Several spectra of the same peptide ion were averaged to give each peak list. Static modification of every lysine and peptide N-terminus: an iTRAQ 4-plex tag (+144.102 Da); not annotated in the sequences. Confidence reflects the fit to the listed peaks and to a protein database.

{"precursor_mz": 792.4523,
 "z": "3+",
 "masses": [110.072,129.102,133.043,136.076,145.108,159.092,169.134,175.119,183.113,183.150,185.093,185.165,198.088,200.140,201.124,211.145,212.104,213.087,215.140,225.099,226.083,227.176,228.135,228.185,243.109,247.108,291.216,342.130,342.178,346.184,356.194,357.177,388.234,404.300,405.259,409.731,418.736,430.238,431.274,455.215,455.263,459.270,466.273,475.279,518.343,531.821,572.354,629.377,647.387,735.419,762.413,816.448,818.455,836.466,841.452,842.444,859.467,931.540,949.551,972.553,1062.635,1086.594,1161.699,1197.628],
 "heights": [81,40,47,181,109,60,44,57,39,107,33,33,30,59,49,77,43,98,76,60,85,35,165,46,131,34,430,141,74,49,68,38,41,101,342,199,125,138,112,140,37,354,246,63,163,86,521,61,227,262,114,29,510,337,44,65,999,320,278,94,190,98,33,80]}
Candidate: SNLIYTLLVQNLPDEINK - very high
Formula: C102[13C]6H179N25[15N]2O32 | Monoisotopic mass: 2374.3351 Da | Matched intensity: 82%
What each peak is:
mz,ion
291.22,y1 +K
405.26,y2 +N
518.34,y3 +I
647.39,y4 +E
762.41,y5 +D
859.47,y6 +P
430.24,y6++
972.55,y7 +L
1086.59,y8 +N
346.18,b2 +SN
459.27,b3 +L
572.35,b4 +I
735.42,b5 +Y
836.47,b6 +T
949.55,b7 +L
1062.64,b8 +L
1161.70,b9 +V
388.23,y2-NH3
629.38,y4-H2O
841.45,y6-H2O
842.44,y6-NH3
1197.63,y9-NH3
818.46,b6-H2O
931.54,b7-H2O
431.27,a3
183.15,internal-LP-CO
185.09,internal-PD-CO
200.14,internal-NL-CO
211.15,internal-LP
213.09,internal-PD
215.14,internal-TL
227.18,internal-LI
228.14,internal-NL
243.11,internal-QN
342.13,internal-PDE
342.18,internal-VQN
356.19,internal-QNL
357.18,internal-EIN
455.22,internal-LPDE
455.26,internal-LVQN
136.08,Imm-Y
145.11,tag ion

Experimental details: Sample origin: Plasmodium falciparum. The fragmentation method was HCD.